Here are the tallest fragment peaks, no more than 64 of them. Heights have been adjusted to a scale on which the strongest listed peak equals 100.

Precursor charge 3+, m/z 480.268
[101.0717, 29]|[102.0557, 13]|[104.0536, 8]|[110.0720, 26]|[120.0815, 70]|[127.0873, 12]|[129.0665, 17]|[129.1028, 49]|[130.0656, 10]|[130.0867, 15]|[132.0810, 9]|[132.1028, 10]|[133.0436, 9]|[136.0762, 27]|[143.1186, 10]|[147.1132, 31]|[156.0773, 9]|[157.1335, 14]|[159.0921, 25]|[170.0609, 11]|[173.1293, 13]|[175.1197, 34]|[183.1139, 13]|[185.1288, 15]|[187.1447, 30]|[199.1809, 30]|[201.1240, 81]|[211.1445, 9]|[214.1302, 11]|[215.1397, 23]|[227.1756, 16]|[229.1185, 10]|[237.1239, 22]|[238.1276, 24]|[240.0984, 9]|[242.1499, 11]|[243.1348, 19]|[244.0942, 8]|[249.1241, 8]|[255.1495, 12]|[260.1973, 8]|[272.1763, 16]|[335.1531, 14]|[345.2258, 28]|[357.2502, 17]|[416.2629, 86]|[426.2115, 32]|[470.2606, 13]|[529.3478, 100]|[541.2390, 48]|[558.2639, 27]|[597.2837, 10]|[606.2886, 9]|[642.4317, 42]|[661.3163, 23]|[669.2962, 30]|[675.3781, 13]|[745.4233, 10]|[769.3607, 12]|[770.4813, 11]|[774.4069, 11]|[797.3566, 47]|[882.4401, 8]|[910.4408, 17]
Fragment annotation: 175.12 -> y1 +R, 345.23 -> y3 +GI, 416.26 -> y4 +A, 529.35 -> y5 +L, 642.43 -> y6 +L, 214.13 -> b2 +RG, 426.21 -> b4 +PD, 541.24 -> b5 +D, 669.30 -> b6 +Q, 335.15 -> b6 2+, 797.36 -> b7 +Q, 910.44 -> b8 +L, 769.36 -> a7, 882.44 -> a8, 242.15 -> int(LAG), 101.07 -> imm Q
Putative IDs:
1. RGPDDQQLLAGIR (99%)
Modified residues: none; Molecular formula: C60H103N21O20; Monoisotopic mass: 1437.7688 Da; Bonds covered: 9 of 12; From protein: Uncharacterized protein (NEMVEDRAFT_v1g238706, A7RJ98); Neutral mass: 1437.782 Da; Termini: one end was not made by the enzyme; Order not shown by the fragments: R1-G2, P3-D4, G11-I12

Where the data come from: Organism: Nematostella vectensis. Conditions of this sample: material: whole polyps (3 females pooled); strain: North Carolina population; treatment: control (20 °C, normal conditions). Enzymatic digestion was performed using trypsin. Spectra from Q Exactive, fragmentation method HCD.